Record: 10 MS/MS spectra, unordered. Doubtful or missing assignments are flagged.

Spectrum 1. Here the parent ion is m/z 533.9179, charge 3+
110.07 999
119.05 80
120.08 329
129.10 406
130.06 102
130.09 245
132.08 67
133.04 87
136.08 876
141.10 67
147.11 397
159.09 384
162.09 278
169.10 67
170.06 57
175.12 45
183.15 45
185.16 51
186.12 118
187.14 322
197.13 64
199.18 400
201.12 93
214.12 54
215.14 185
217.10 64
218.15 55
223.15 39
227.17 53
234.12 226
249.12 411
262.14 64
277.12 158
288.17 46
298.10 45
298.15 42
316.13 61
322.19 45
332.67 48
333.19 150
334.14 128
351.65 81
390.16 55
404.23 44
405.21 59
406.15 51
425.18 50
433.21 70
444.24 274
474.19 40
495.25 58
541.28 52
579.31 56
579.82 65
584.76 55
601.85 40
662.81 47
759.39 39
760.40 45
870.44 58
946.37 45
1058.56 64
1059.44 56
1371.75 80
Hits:
  (+26.02)-YSGVC(+57.02)HTDLHAWK, 85%
  something unlisted, 15%
Error: +1.2 ppm
Peak labels: 110.07 is imm(H); 129.10 is y(1)-H2O+; 130.09 is y(1)-NH3+; 133.04 is imm(C(cam)); 136.08 is imm(Y); 147.11 is y(1)+; 159.09 is imm(W); 162.09 is a(1)+; 249.12 is a(2)+; 277.12 is b(2)+; 298.10 is C(+57.02)H internal; 316.13 is b(3)-H2O+; 322.19 is LHA internal; 333.19 is y(2)+; 334.14 is b(3)+; 404.23 is y(3)+; 405.21 is a(4)+; 433.21 is b(4)+; 495.25 is y(8)-H2O++; 541.28 is y(4)+; 870.44 is y(7)+; 946.37 is b(8)+; 1059.44 is b(9)+

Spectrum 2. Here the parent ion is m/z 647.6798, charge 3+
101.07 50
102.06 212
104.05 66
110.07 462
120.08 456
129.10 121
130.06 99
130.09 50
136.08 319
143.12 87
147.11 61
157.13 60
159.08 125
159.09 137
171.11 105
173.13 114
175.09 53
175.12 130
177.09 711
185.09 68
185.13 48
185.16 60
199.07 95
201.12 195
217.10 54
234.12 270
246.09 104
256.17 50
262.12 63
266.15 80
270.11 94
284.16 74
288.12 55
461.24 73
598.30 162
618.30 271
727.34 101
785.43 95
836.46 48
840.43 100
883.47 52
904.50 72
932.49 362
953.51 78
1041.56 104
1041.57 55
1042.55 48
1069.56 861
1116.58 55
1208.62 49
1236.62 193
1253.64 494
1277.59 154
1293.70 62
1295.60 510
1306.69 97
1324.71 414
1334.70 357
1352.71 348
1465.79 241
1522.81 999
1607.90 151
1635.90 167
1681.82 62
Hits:
  FRAPEALFHPSVLGLESA, 50%
  FRAPEALFHPSVIGLESA, 50%
Peak labels for the first candidate: 102.06 is imm(E); 110.07 is imm(H); 120.08 is imm(F); 143.12 is LG-CO internal; 157.13 is AL-CO internal; 159.08 is y(2)-H2O+; 171.11 is LG internal; 177.09 is y(2)+; 185.09 is PS internal; 185.13 is AL internal; 266.15 is PSV-H2O internal; 284.16 is PSV internal; 288.12 is y(3)-H2O+; 785.43 is b(7)+; 904.50 is a(8)+; 932.49 is b(8)+; 1041.56 is a(9)+; 1069.56 is b(9)+; 1236.62 is b(11)-NH3+; 1253.64 is b(11)+; 1324.71 is a(12)+; 1334.70 is b(12)-H2O+; 1352.71 is b(12)+; 1465.79 is b(13)+; 1522.81 is b(14)+; 1607.90 is a(15)+; 1635.90 is b(15)+

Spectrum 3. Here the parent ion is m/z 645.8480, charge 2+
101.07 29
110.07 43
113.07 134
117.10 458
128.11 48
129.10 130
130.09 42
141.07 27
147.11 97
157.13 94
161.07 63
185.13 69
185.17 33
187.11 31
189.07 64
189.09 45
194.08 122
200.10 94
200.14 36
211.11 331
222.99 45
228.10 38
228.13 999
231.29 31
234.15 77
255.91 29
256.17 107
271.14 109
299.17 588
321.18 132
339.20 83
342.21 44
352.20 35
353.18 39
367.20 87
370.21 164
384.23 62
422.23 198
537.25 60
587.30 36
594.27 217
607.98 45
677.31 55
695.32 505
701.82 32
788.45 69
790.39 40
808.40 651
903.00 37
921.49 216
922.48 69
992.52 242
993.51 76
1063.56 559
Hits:
  VQAAILTGDTSSK, 99%
Error: -1.0 ppm; Peptide ends: one end was not made by the enzyme
Peak labels: 101.07 is imm(Q); 129.10 is y(1)-H2O+; 130.09 is y(1)-NH3+; 147.11 is y(1)+; 157.13 is AI-CO internal; 185.13 is AI internal; 189.09 is TS internal; 200.10 is QA internal; 200.14 is a(2)+; 211.11 is b(2)-NH3+; 228.13 is b(2)+; 234.15 is y(2)+; 256.17 is AAI internal; 271.14 is QAA internal; 299.17 is b(3)+; 321.18 is y(3)+; 342.21 is a(4)+; 352.20 is b(4)-H2O+; 353.18 is b(4)-NH3+; 370.21 is b(4)+; 384.23 is QAAI internal; 422.23 is y(4)+; 537.25 is y(5)+; 594.27 is y(6)+; 677.31 is y(7)-H2O+; 695.32 is y(7)+; 790.39 is y(8)-H2O+; 808.40 is y(8)+; 921.49 is y(9)+; 992.52 is y(10)+; 1063.56 is y(11)+

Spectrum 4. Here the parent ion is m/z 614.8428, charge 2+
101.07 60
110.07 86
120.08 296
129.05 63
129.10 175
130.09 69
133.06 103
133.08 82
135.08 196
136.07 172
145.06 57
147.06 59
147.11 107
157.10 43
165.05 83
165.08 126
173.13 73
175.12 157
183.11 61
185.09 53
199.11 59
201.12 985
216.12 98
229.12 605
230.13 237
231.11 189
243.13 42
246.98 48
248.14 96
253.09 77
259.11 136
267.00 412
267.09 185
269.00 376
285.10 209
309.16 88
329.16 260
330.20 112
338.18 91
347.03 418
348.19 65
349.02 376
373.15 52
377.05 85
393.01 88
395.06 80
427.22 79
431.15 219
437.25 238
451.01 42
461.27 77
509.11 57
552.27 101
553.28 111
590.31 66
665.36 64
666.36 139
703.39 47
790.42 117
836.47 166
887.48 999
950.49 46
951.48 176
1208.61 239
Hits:
  DILPSLELSNK, 99%
Error: -0.0 ppm; Peptide ends: one end was not made by the enzyme
Peak labels: 129.10 is y(1)-H2O+; 130.09 is y(1)-NH3+; 147.11 is y(1)+; 201.12 is a(2)+; 229.12 is b(2)+; 348.19 is y(3)+; 427.22 is PSLE internal; 461.27 is y(4)+; 590.31 is y(5)+; 703.39 is y(6)+; 790.42 is y(7)+; 887.48 is y(8)+

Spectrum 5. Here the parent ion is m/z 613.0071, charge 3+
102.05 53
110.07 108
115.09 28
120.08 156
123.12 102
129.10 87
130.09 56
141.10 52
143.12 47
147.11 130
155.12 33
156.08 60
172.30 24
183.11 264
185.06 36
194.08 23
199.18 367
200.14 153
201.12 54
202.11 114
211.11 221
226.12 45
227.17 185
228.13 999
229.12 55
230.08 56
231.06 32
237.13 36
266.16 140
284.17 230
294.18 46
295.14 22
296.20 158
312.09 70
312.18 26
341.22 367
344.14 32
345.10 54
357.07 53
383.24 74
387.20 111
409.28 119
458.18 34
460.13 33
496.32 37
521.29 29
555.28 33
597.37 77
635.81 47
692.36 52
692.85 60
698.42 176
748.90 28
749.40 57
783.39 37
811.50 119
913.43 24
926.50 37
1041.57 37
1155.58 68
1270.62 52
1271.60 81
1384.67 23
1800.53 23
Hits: no peptide assigned

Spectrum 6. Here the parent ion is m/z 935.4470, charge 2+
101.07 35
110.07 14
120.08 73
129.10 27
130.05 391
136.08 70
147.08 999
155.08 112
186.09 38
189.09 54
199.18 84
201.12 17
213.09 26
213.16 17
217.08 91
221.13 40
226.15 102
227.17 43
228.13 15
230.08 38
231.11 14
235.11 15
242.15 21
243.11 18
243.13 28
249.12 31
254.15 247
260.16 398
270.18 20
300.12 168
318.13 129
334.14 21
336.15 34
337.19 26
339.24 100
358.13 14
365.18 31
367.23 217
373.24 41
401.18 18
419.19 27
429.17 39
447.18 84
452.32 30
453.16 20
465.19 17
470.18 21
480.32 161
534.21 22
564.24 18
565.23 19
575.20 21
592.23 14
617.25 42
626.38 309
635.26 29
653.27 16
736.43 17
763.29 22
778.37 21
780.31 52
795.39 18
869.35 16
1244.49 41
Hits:
  SETFSTYADNQPGVLIQ, 99%
Error: +0.1 ppm; Peptide ends: one end was not made by the enzyme
Peak labels: 101.07 is imm(Q); 120.08 is imm(F); 130.05 is y(1)-NH3+; 136.08 is imm(Y); 147.08 is y(1)+; 155.08 is PG internal; 189.09 is a(2)+; 199.18 is LI-CO internal; 213.16 is VL internal; 217.08 is b(2)+; 221.13 is TF-CO internal; 227.17 is LI internal; 230.08 is DN internal; 231.11 is TF-H2O internal; 235.11 is FS internal; 242.15 is y(2)-H2O+; 243.11 is NQ internal; 243.13 is y(2)-NH3+; 249.12 is TF internal; 254.15 is PGV internal; 260.16 is y(2)+; 270.18 is GVL internal; 300.12 is b(3)-H2O+; 318.13 is b(3)+; 336.15 is TFS internal; 358.13 is DNQ internal; 367.23 is PGVL internal; 373.24 is y(3)+; 429.17 is ADNQ internal; 447.18 is b(4)-H2O+; 465.19 is b(4)+; 480.32 is PGVLI internal; 534.21 is b(5)-H2O+; 626.38 is y(6)+; 635.26 is b(6)-H2O+; 653.27 is b(6)+; 869.35 is b(8)-H2O+; 1244.49 is b(11)+

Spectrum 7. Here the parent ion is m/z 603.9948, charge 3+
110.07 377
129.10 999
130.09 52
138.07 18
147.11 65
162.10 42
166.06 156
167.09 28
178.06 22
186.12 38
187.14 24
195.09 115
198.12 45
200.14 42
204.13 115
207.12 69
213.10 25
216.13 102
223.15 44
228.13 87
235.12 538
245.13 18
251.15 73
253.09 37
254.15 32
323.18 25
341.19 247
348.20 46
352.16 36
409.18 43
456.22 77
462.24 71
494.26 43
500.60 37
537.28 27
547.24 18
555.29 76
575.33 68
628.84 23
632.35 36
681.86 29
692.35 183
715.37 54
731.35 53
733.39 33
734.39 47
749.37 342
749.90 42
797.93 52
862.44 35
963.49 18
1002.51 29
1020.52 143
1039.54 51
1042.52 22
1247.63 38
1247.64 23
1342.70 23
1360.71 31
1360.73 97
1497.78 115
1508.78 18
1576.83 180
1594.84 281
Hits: none found

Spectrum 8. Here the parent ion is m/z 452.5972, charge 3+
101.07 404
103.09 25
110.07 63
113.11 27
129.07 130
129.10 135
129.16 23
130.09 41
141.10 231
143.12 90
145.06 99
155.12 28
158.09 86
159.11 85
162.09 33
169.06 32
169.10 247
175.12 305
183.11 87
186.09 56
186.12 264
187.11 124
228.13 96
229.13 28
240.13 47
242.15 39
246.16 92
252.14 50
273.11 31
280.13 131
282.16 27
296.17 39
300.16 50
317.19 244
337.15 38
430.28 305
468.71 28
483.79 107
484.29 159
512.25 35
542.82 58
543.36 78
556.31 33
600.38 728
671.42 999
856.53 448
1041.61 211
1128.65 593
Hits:
  GAVSGQK(+57.02)AGLIAAR, 90%
Error: +1.2 ppm
Peak labels: 101.07 is a(2)+; 129.07 is b(2)+; 145.06 is SG internal; 158.09 is y(1)-NH3+; 159.11 is VS-CO internal; 169.10 is VS-H2O internal; 175.12 is y(1)+; 186.09 is GQ internal; 187.11 is VS internal; 228.13 is b(3)+; 229.13 is y(2)-NH3+; 242.15 is AGL internal; 246.16 is y(2)+; 300.16 is y(3)-NH3+; 317.19 is y(3)+; 430.28 is y(4)+; 543.36 is y(5)+; 556.31 is y(11)-NH3++; 600.38 is y(6)+; 671.42 is y(7)+; 856.53 is y(8)+; 1041.61 is y(10)+; 1128.65 is y(11)+

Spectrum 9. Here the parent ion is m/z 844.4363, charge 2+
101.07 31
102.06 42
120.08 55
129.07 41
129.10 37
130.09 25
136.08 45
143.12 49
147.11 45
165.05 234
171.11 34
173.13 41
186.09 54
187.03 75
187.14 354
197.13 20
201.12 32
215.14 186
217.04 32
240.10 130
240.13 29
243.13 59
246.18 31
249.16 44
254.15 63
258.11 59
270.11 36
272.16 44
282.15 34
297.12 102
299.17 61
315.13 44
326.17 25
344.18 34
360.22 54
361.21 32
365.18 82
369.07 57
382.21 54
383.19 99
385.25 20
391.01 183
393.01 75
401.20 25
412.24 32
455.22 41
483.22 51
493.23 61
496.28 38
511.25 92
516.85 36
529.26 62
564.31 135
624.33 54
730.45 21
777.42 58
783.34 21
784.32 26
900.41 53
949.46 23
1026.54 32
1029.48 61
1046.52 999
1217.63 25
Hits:
  TLEQGLPGDNVGFNVK, 98%
Error: +0.2 ppm; Peptide ends: one end was not made by the enzyme
Peak labels: 101.07 is imm(Q); 102.06 is imm(E); 120.08 is imm(F); 129.10 is y(1)-H2O+; 130.09 is y(1)-NH3+; 143.12 is GL-CO internal; 147.11 is y(1)+; 171.11 is GL internal; 186.09 is QG internal; 187.14 is a(2)+; 197.13 is b(2)-H2O+; 215.14 is b(2)+; 240.10 is EQ-H2O internal; 243.13 is LE internal; 246.18 is y(2)+; 258.11 is EQ internal; 270.11 is PGD internal; 297.12 is EQG-H2O internal; 299.17 is QGL internal; 315.13 is EQG internal; 326.17 is b(3)-H2O+; 344.18 is b(3)+; 360.22 is y(3)+; 383.19 is LPGD internal; 483.22 is PGDNV internal; 511.25 is b(5)-H2O+; 529.26 is b(5)+; 564.31 is y(5)+; 624.33 is b(6)-H2O+; 777.42 is y(7)+; 1046.52 is y(10)+

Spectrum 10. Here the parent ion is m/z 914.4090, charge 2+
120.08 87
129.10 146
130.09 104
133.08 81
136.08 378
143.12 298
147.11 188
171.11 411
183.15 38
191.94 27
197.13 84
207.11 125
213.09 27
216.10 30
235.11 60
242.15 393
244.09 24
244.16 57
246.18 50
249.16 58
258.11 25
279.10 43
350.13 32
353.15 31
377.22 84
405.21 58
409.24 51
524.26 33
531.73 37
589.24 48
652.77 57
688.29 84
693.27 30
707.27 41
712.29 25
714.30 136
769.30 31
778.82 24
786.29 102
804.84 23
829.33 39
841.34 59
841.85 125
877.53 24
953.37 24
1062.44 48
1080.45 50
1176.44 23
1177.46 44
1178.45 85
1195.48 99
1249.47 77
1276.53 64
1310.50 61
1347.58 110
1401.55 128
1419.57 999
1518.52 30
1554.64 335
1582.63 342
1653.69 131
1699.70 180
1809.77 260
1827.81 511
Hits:
  GLAYIDDYLNQDYVK and a calcium ion in place of two protons (+37.947 Da), position not fixed by the fragments, 90%
Peak labels: 129.10 is y(1)-H2O+; 130.09 is y(1)-NH3+; 136.08 is imm(Y); 143.12 is a(2)+; 147.11 is y(1)+; 171.11 is b(2)+; 207.11 is AY-CO internal; 216.10 is QD-CO internal; 235.11 is AY internal; 242.15 is b(3)+; 244.09 is QD internal; 246.18 is y(2)+; 279.10 is DY internal; 377.22 is a(4)+; 405.21 is b(4)+; 409.24 is y(3)+; 524.26 is y(4)+; 589.24 is y(9)-H2O++; 786.29 is b(7)+; 1062.44 is b(9)+; 1177.46 is y(9)-H2O+; 1178.45 is y(9)-NH3+; 1195.48 is y(9)+; 1310.50 is y(10)+; 1401.55 is b(12)-H2O+; 1419.57 is b(12)+; 1554.64 is a(13)+; 1582.63 is b(13)+; 1827.81 is precursor+

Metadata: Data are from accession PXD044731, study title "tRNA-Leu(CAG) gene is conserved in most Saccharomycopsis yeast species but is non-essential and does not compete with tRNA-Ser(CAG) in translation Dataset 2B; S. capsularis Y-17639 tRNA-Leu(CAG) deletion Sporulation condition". Species of origin: Saccharomycopsis capsularis. The digestion used trypsin. MS/MS acquired on Q Exactive. Where isotope peaks gave a fragment's charge, it was converted to its singly charged m/z.